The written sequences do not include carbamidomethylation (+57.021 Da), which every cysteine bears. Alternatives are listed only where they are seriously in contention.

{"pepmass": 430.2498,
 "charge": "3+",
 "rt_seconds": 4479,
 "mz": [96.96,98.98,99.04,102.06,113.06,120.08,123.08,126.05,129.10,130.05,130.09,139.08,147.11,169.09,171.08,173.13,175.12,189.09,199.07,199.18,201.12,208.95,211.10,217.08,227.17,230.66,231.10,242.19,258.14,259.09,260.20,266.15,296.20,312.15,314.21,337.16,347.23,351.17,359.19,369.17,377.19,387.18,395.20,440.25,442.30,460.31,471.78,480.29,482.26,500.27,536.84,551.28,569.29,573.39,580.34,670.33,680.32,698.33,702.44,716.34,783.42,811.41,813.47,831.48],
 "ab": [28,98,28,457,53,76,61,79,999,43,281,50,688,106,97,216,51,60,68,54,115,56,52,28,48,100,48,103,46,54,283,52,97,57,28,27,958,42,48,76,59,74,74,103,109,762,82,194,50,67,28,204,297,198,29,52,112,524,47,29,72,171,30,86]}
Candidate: ESLKEELLSLK
Match probability: 99%
Mods: none
Formula: C57H101N13O20
Explained intensity: 82%
Taxon: Homo sapiens
Neutral mass: 1287.728 Da
Fragment annotation: a1 102.06 | y1-H2O 129.10 | y1-NH3 130.09 | y1 147.11 | int SL-CO 173.13 | a2 189.09 | b2-H2O 199.07 | int LL-CO 199.18 | int SL 201.12 | b2 217.08 | int LL 227.17 | y4 2+ 230.66 | int EE-CO 231.10 | y2-H2O 242.19 | int KE 258.14 | int EE 259.09 | y2 260.20 | int LLS-H2O 296.20 | b3-H2O 312.15 | int LLS 314.21 | y3 347.23 | int KEE-H2O 369.17 | int KEE 387.18 | b4-H2O 440.25 | y4-H2O 442.30 | y4 460.31 | y8-NH3 2+ 471.78 | y8 2+ 480.29 | int LKEE 500.27 | y9 2+ 536.84 | b5-H2O 569.29 | y5 573.39 | b6-H2O 698.33 | y6 702.44 | b6 716.34 | b7-H2O 811.41 | y7-H2O 813.47 | y7 831.48

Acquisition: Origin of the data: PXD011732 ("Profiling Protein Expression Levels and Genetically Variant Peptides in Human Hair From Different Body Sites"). The sample originates from Homo sapiens. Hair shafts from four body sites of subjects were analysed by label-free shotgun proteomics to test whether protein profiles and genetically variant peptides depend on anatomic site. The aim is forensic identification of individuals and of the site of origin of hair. Proteolysis: trypsin. Acquisition: HCD on Q Exactive.